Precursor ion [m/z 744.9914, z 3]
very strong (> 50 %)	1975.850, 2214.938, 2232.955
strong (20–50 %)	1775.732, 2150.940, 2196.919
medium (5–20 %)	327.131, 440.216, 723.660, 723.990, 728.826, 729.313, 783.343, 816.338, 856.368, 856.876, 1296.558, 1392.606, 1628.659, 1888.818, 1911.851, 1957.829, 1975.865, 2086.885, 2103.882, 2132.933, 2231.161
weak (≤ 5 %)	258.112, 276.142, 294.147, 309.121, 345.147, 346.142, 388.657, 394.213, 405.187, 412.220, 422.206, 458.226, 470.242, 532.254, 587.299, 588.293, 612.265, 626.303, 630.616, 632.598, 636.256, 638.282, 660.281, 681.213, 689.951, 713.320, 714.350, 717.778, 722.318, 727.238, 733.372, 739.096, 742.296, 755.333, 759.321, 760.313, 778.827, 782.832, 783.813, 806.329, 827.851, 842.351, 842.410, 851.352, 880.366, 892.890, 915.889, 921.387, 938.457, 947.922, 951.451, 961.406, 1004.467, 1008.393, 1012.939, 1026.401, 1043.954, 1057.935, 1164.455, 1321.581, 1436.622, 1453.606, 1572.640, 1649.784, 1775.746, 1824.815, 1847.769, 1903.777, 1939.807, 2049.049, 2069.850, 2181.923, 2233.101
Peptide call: EQSIFGDHRDEEEETHM[+15.9949]K (confidence 99%)
Modifications: oxidation on M17; Formula: C91H137N27O37S; Theoretical neutral mass: 2231.9389 Da; Precursor mass error: +6.0 ppm; Cleavages seen: 10 of 17; Protein match: Drebrin (DBN1, Q16643)
Peaks accounted for: 294.15 = y(2), 532.25 = y(4), 660.28 = y(10)++, 1628.66 = y(13), 1775.73 = y(14), 1888.82 = y(15), 1975.85 = y(16), 2103.88 = y(17), 258.11 = b(2), 458.23 = b(4), 722.32 = b(12)++, 1572.64 = b(13), 851.35 = b(14)++, 1939.81 = b(16), 806.33 = y(13)-NH3++, 1824.82 = y(15)-CH4SO, 1911.85 = y(16)-CH4SO, 1957.83 = y(16)-H2O, 2086.89 = y(17)-NH3, 1043.95 = y(17)-NH3++, 327.13 = b(3)-H2O, 440.22 = b(4)-H2O, 759.32 = b(7)-H2O, 760.31 = b(7)-NH3, 1296.56 = b(11)-H2O, 842.35 = b(14)-H2O++, 961.41 = b(16)-H2O++, 723.66 = precursor-CH4SO+++, 2232.96 = precursor

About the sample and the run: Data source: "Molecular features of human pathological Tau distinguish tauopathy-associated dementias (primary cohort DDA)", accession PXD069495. The sample comes from Homo sapiens. Sample details: material: cerebral cortex; clinical group: chronic traumatic encephalopathy; extract: sarkosyl-insoluble fraction. Enzyme: trypsin. The instrument in this experiment was timsTOF Pro.